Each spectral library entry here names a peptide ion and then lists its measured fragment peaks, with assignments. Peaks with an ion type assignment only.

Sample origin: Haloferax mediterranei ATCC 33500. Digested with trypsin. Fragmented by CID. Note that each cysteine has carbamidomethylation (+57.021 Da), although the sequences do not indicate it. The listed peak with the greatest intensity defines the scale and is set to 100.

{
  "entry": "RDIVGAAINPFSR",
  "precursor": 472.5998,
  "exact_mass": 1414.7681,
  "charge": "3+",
  "productMz": [86.096, 683.383, 506.271, 620.316, 342.194, 612.344, 306.675, 541.306, 70.064, 253.640, 733.398, 228.132, 310.657, 158.091, 796.462, 184.105, 603.285, 328.184, 489.237, 409.217],
  "I": [100, 57, 54, 28, 18, 16, 16, 15, 12, 10, 10, 9, 8, 7, 7, 7, 7, 6, 6, 5],
  "ann": ["immonium L/I", "b7", "y4", "y5", "b7(2+)", "b6", "b6(2+)", "b5", "immonium P", "y4(2+)", "y6", "internal IN", "y5(2+)", "y1-17", "b8", "b3-18(2+)", "y5-17", "internal DIV", "y4-17", "y3"]
}
P(correct): 0.99

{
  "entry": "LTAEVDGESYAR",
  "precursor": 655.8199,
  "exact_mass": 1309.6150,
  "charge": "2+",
  "productMz": [797.345, 1096.486, 896.407, 215.139, 86.096, 268.163, 173.091, 187.143, 175.120, 197.129, 496.256, 415.217, 682.314, 215.101, 513.232, 158.092, 1025.444, 399.178, 1197.539, 300.153, 302.133, 246.155, 599.770, 625.286, 599.267, 878.416, 129.114, 548.749],
  "I": [100, 80, 74, 74, 71, 64, 64, 59, 57, 47, 44, 44, 42, 33, 25, 23, 22, 20, 20, 19, 19, 16, 16, 15, 15, 15, 14, 13],
  "ann": ["y7", "y10", "y8", "b2", "immonium L/I", "b3-18", "internal TA", "a2", "y1", "b2-18", "y4", "b4", "y6", "internal VD", "y9(2+)", "y1-17", "y9", "y7(2+)", "y11", "internal AEV", "internal TAE", "y2", "y11(2+)+i", "y5", "y11(2+)", "y8-18", "immonium R", "y10(2+)"]
}
P(correct): 0.99

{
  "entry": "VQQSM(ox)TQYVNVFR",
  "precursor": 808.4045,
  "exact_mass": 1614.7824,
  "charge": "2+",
  "productMz": [228.135, 101.071, 322.186, 356.187, 120.079, 694.832, 421.257, 72.079, 797.426, 634.360, 443.218, 1260.597, 1026.539, 758.867],
  "I": [100, 54, 38, 24, 23, 22, 17, 16, 14, 14, 13, 12, 12, 12],
  "ann": ["b2", "immonium Q", "y2", "b3", "immonium F", "y11(2+)", "y3", "immonium V", "y6", "y5", "b4", "y10", "y8", "y12(2+)"]
}
P(correct): 0.99

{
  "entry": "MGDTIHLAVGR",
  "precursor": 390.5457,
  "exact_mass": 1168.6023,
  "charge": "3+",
  "productMz": [519.789, 104.052, 326.698, 515.327, 402.246, 86.096, 175.118, 215.112, 72.081, 433.759, 652.384, 491.267, 74.059, 384.871, 161.075, 328.143, 482.757, 110.074],
  "I": [100, 88, 66, 62, 55, 45, 42, 37, 32, 25, 25, 23, 20, 20, 19, 14, 12, 11],
  "ann": ["y10(2+)", "immonium M", "y6(2+)", "y5", "y4", "immonium L/I", "y1", "y2-17", "immonium V", "y8(2+)", "y6", "y9(2+)", "immonium T", "precursor-17(3+)", "a2", "b6(2+)", "y9-17(2+)", "immonium H"]
}
P(correct): 0.90

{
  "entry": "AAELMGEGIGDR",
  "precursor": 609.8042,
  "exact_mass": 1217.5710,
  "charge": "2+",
  "productMz": [86.095, 385.204, 272.125, 834.375, 175.118, 703.334, 143.080, 357.214, 115.085, 517.268, 84.044, 947.459, 646.305],
  "I": [100, 79, 57, 57, 55, 53, 52, 28, 26, 24, 23, 21, 21],
  "ann": ["immonium L/I", "b4", "b3", "y8", "y1", "y7", "b2", "a4", "a2", "y5", "immonium E-18", "y9", "y6"]
}
P(correct): 0.90